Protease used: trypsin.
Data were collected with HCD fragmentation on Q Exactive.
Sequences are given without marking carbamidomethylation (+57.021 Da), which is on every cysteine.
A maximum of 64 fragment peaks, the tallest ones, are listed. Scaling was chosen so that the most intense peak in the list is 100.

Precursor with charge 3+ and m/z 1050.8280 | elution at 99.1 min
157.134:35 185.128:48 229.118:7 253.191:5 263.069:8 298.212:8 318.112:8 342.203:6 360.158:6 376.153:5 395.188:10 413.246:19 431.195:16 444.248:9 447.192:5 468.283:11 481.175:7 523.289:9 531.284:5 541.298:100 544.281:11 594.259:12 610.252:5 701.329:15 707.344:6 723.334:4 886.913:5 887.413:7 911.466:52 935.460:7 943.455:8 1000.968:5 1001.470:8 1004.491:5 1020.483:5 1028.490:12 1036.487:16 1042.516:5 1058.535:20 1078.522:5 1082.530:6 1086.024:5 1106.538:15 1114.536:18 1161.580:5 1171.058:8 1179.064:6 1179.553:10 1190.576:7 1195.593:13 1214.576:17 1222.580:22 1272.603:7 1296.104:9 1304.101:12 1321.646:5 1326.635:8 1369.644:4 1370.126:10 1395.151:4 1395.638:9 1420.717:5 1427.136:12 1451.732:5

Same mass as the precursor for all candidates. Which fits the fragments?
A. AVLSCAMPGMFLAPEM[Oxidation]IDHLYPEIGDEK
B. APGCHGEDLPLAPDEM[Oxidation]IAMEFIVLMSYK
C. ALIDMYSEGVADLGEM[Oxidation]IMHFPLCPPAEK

Candidate C: ALIDMYSEGVADLGEM[Oxidation]IMHFPLCPPAEK. A count of matched b and y ions gives 1 for A, 0 for B and 21 for C.

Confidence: 0.95
Ions assigned: 541.298 = y5 | 911.466 = y8 | 185.128 = b2 | 157.134 = a2 | 1222.580 = y22 2+ | 1058.535 = y9 | 1114.536 = y20 2+ | 1036.487 = y18 2+ | 701.329 = y6 | 1195.593 = y10 | 1304.101 = y23 2+ | 1427.136 = y25 2+ | 544.281 = b5 | 523.289 = y5-H2O | 444.248 = y4 | 298.212 = b3 | 1001.470 = y17 2+ iso1 | 943.455 = y16 2+ | 1326.635 = y11 | 229.118 = ID internal | 1190.576 = y22-CH4SO 2+ | 887.413 = y15 2+ iso1 | 360.158 = IDM internal | 1082.530 = y20-CH4SO 2+ | 1179.064 = y21 2+ | 342.203 = LID internal | 707.344 = b6 | 1004.491 = y18-CH4SO 2+ | 1000.968 = y17 2+ | 447.192 = LGEM[Oxidation] internal | 1086.024 = y19 2+ | 886.913 = y15 2+